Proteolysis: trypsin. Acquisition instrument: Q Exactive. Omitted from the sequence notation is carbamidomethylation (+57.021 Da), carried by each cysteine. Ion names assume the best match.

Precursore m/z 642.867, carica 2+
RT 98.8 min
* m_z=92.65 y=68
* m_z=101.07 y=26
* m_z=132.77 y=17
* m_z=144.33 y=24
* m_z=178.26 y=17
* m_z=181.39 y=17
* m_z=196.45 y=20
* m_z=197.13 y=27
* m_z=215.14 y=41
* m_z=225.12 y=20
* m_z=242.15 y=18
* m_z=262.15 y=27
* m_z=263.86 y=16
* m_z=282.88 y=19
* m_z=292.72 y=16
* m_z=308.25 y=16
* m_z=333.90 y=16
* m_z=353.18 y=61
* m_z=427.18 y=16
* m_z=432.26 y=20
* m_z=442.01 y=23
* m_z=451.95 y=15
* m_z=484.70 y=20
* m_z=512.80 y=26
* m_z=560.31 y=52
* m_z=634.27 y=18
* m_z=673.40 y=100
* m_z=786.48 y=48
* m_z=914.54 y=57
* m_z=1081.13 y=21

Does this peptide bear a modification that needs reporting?
Negative.

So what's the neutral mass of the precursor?
1283.719 Da, calculated as (m/z − 1.00728) × 2.

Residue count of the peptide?
It has 11 residues.

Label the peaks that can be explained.
Imm-Q = 101.07; a2 = 215.14; b2-H2O = 225.12; int. LQ = 242.15; y2 = 262.15; b3-H2O = 353.18; y4 = 432.26; y9-H2O 2+ = 512.80; y5 = 560.31; y6 = 673.40; y7 = 786.48; y8 = 914.54

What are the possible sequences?
ELQQLLQAVSR
Estimated probability: 99%